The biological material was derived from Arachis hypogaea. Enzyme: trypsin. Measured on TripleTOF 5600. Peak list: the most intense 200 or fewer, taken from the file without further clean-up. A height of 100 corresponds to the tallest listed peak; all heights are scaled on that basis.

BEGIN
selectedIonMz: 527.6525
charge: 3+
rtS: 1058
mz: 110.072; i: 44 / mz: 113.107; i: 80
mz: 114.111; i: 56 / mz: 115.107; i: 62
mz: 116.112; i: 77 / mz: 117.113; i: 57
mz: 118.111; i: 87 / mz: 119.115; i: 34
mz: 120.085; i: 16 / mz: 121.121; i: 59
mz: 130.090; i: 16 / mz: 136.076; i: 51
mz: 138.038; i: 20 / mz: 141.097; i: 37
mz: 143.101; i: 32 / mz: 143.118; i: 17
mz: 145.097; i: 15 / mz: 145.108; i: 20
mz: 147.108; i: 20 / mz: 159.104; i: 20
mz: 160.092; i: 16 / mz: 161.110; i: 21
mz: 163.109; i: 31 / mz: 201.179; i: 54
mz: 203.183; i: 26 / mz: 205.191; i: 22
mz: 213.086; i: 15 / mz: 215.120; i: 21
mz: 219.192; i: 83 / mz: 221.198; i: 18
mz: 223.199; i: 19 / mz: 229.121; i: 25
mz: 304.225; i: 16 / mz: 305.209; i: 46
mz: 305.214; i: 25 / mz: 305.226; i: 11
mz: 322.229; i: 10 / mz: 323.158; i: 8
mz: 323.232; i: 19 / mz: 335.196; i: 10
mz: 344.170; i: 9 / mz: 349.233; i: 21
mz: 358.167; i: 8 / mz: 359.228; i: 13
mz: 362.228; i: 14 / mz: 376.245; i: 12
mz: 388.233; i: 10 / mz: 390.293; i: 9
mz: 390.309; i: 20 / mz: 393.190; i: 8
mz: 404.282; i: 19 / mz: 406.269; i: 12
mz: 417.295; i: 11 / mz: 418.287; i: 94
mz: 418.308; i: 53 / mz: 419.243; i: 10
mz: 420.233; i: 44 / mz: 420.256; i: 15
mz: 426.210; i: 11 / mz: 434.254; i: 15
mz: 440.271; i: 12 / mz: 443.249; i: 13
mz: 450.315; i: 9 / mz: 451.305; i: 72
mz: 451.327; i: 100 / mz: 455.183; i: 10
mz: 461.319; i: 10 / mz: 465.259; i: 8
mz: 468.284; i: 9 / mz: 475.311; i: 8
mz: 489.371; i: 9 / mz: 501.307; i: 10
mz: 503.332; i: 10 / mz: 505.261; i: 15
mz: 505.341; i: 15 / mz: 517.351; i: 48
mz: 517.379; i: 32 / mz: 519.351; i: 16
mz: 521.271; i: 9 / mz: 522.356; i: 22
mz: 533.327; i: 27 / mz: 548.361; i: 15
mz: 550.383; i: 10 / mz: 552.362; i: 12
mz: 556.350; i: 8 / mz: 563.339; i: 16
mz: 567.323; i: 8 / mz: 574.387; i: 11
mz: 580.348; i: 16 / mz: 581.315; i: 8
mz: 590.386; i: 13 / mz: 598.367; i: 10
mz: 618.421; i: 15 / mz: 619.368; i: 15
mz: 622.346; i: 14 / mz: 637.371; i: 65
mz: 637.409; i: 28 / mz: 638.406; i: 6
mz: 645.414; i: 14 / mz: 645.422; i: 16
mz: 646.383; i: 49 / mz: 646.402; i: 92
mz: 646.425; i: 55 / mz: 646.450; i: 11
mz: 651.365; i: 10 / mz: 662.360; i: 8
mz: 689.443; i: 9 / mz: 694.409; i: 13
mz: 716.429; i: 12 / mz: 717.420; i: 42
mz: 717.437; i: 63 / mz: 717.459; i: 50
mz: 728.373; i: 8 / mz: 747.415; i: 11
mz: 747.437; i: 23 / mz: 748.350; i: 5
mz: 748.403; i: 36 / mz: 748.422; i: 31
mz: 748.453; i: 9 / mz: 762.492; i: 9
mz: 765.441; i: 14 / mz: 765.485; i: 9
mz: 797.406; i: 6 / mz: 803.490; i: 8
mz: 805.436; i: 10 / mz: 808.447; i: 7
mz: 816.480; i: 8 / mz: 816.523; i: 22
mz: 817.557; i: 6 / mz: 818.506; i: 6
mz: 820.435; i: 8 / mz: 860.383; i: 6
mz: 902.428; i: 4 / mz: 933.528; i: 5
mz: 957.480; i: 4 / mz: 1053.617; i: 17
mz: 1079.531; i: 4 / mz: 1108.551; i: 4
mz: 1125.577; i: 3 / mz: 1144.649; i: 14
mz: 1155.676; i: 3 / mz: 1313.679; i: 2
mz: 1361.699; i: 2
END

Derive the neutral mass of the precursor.
1579.936 Da [(m/z − 1.00728) × 3].

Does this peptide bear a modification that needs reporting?
Yes, modified as follows: an iTRAQ 8-plex tag on the N-terminus and an iTRAQ 8-plex tag on K9.

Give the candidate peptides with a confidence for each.
- (itraq8)-IVEAVQGEK(itraq8) | 95%

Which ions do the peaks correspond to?
451.327 -> y1, 646.402 -> b3, 118.111 -> reporter ion, 113.107 -> reporter ion, 116.112 -> reporter ion, 637.371 -> y3, 717.437 -> b4, 115.107 -> reporter ion, 121.121 -> reporter ion, 117.113 -> reporter ion, 114.111 -> reporter ion, 119.115 -> reporter ion, 748.422 -> y4-NH3, 305.214 -> cleaved tag, 747.437 -> y4-H2O, 816.523 -> b5, 390.309 -> a1, 563.339 -> y2-NH3, 619.368 -> y3-H2O, 618.421 -> a3, 765.441 -> y4, 468.284 -> y6^2, 489.371 -> a2

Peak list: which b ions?
b3, b4 and b5.